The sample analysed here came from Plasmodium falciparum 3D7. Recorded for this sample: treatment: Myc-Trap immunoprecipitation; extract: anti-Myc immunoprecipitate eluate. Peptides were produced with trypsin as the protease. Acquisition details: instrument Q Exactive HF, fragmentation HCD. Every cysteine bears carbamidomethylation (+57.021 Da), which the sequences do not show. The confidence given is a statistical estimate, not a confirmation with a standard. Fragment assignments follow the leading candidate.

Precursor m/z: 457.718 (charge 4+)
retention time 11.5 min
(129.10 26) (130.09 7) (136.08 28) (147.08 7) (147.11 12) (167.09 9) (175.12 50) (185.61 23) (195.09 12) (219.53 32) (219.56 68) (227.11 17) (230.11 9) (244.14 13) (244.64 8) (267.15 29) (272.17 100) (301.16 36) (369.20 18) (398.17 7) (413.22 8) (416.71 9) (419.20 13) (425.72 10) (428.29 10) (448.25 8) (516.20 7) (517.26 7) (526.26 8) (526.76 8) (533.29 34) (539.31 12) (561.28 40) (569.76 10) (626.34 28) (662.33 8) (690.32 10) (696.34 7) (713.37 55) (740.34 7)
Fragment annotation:
- 175.12: y(1)
- 369.20: y(3)
- 539.31: y(5)
- 626.34: y(6)
- 713.37: y(7)
- 425.72: y(8)++
- 526.26: y(11)++
- 244.14: b(2)
- 301.16: b(3)
- 561.28: b(5)
- 690.32: b(6)
- 696.34: y(7)-NH3
- 416.71: y(8)-H2O++
- 517.26: y(11)-H2O++
- 227.11: b(2)-NH3
- 533.29: a(5)
- 662.33: a(6)
- 167.09: GH-CO internal
- 195.09: GH internal
- 136.08: imm Y
- 526.76: y(11)++ isotope
Suggested sequence: SRGPYESGSGHSSGLGHR
Confidence in the match: high
Mods: none | Theoretical neutral mass: 1826.8408 Da | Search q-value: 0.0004 | Species: Homo sapiens | Precursor neutral mass: 1826.843 Da